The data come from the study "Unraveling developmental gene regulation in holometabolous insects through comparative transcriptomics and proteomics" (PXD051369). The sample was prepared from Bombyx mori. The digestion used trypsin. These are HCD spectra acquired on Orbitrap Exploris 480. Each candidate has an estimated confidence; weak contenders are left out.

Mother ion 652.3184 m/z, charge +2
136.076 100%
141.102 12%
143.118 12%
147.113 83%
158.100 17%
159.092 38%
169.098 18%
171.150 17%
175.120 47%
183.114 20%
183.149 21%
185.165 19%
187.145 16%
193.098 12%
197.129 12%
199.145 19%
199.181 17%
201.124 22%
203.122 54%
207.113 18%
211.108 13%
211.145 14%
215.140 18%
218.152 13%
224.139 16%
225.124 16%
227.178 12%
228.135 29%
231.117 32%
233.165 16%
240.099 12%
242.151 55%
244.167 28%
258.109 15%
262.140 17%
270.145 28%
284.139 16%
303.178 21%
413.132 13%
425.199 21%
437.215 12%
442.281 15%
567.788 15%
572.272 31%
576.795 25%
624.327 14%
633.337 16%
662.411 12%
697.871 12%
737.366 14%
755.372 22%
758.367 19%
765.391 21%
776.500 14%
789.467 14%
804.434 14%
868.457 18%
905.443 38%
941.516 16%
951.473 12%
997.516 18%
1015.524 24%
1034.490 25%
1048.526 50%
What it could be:
1. (ac)-NLEFSVFYDK (85%)
2. something unlisted (15%)
Mods: acetylation on the N-terminus | Theoretical neutral mass: 1302.6132 Da | Precursor error: +6.9 ppm | Share of listed intensity explained: 29% | Bonds covered: 7 of 9 | Observed mass: 1302.622 Da | Order taken from the database: N1-L2, S5-V6
Peak identities: 136.076 immonium Y | 147.113 y_1 | 242.151 a_2 | 262.140 y_2 | 270.145 b_2 | 425.199 y_3 | 572.272 y_4 | 758.367 y_6 | 905.443 y_7 | 1034.490 y_8